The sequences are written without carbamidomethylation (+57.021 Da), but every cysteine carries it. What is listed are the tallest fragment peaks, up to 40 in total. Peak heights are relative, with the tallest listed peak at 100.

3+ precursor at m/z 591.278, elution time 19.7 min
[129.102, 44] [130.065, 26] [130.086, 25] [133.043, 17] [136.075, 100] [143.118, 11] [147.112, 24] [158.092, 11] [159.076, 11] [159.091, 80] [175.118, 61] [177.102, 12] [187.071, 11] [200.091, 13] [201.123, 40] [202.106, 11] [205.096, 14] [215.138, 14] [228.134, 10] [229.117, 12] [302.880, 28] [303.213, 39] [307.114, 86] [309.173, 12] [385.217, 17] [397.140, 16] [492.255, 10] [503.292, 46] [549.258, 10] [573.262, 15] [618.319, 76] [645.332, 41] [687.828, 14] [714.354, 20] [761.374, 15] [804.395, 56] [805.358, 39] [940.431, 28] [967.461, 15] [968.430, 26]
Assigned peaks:
  175.118 y(1) +R
  303.213 y(2) +K
  503.292 y(4) +AE
  618.319 y(5) +D
  804.395 y(6) +W
  967.461 y(7) +Y
  229.117 b(2) +DI
  385.217 b(3) +R
  645.332 b(5) +PY
  805.358 b(6) +C
  968.430 b(7) +Y
  158.092 y(1)-NH3
  201.123 a(2)
  940.431 a(7)
  159.076 DA-CO internal
  187.071 DA internal
  133.043 Imm-C(cam)
  136.075 Imm-Y
  159.091 Imm-W
Putative peptide: DIRPYCYWDAEKR
Est. probability: 99%
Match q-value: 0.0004; Organism: Mus musculus; Precursor neutral mass: 1770.812 Da; Residues the ladder does not order: D1-I2, P4-Y5, A10-E11

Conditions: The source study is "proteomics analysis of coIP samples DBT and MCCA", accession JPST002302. The sample is from Mus musculus. Sample details: genotype: wild type; treatment: anti-MCCA antibody pull-down. Digestion protease: trypsin. The instrument was Q Exactive, and the fragmentation method was HCD.